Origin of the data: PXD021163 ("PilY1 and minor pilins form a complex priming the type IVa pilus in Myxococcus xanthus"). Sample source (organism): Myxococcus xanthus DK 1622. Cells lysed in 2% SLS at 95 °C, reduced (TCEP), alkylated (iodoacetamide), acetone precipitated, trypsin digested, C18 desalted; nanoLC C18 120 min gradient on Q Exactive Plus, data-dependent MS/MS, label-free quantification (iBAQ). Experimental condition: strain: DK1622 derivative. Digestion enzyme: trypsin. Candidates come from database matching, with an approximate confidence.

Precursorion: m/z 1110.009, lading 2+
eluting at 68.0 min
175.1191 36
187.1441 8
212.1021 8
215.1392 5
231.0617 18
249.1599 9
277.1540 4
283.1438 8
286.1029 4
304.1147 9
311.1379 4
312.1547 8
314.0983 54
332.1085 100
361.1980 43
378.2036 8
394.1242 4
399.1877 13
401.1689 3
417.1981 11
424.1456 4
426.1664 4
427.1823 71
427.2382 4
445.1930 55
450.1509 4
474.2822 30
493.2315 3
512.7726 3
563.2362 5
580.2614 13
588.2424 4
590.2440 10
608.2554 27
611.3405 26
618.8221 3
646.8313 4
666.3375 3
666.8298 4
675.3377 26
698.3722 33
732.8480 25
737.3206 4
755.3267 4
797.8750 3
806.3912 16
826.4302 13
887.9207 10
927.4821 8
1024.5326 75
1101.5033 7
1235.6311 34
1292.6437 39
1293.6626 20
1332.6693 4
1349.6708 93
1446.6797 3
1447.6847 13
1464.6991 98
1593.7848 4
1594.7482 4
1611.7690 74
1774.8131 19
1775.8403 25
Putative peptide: DDTLYFN(deam)GGPNPTQSHLWR
Reliability: very strong, 99%
Could also be: nothing close
Mods: deamidation on N7; Monoisotopic mass: 2218.0079 Da; Matched intensity: 91%; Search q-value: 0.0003; Protein match: Peptidase, S9B (Dipeptidyl peptidase IV) subfamily (MXAN_6038, Q1CZK0); Residues: 400-418; Taxon: Myxococcus xanthus; Precursor neutral mass: 2218.003 Da; Order not shown by the fragments: P10-N11
Fragment annotation: [(175.12, "y1"), (361.20, "y2"), (474.28, "y3"), (611.34, "y4"), (698.37, "y5"), (826.43, "y6"), (927.48, "y7"), (1024.53, "y8"), (1235.63, "y10"), (1292.64, "y11"), (646.83, "y11^2"), (1349.67, "y12"), (675.34, "y12^2"), (1464.70, "y13"), (732.85, "y13^2"), (1611.77, "y14"), (806.39, "y14^2"), (1774.81, "y15"), (887.92, "y15^2"), (231.06, "b2"), (332.11, "b3"), (445.19, "b4"), (608.26, "b5"), (755.33, "b6"), (666.34, "y12-H2O^2"), (666.83, "y12-NH3^2"), (1446.68, "y13-H2O"), (1447.68, "y13-NH3"), (1594.75, "y14-NH3"), (797.88, "y14-NH3^2"), (314.10, "b3-H2O"), (427.18, "b4-H2O"), (590.24, "b5-H2O"), (737.32, "b6-H2O"), (304.11, "a3"), (417.20, "a4"), (580.26, "a5"), (1101.50, "precursor-NH3^2"), (187.14, "int. TL-CO"), (212.10, "int. PN"), (215.14, "int. TL"), (249.16, "int. LY-CO"), (277.15, "int. LY"), (283.14, "int. YF-CO"), (311.14, "int. YF"), (378.20, "int. TLY"), (426.17, "int. YFN(deam)"), (493.23, "int. DTLY")]